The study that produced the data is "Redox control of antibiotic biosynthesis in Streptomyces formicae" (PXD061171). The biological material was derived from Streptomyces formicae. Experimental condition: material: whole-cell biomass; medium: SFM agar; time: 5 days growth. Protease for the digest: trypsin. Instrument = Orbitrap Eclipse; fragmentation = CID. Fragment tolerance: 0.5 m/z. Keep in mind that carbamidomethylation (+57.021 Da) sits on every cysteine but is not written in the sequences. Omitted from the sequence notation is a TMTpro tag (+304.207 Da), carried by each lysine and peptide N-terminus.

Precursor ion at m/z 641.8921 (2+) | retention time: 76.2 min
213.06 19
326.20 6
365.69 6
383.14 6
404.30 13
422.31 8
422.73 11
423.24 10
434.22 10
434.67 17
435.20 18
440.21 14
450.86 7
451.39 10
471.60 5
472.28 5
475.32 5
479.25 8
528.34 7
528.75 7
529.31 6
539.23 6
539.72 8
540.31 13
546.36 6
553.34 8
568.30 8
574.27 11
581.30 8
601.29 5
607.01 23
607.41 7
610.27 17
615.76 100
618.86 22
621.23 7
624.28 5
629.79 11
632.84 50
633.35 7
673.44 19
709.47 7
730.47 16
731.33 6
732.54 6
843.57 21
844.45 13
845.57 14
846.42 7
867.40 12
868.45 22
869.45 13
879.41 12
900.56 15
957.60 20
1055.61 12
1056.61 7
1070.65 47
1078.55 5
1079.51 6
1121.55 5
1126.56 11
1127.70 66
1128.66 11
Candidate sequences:
1. VAVVGLGGLGH: confident, 99%
PTMs: only the fixed ones | Chemical formula: C52[13C]7H100N14[15N]2O15 | Calculated monoisotopic mass: 1281.7730 Da | Mass error: -2.6 ppm | Intensity explained: 46% | Bond coverage: 10 of 10 | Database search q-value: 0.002 | Precursor neutral mass: 1281.770 Da
Interpreted peaks: y2 = 213.06; y3 = 326.20; y4 = 383.14; y5 = 440.21; y6 = 553.34; y7 = 610.27; y8 = 709.47; y10 = 879.41; b1 = 404.30; b2 = 475.32; b3 = 574.27; b4 = 673.44; b5 = 730.47; b6 = 843.57; b7 = 900.56; b8 = 957.60; b9 = 1070.65; b10 = 1127.70; a3 = 546.36; precursor-H2O++ = 632.84; b5 isotope = 731.33; b6 isotope = 844.45; b10 isotope = 1128.66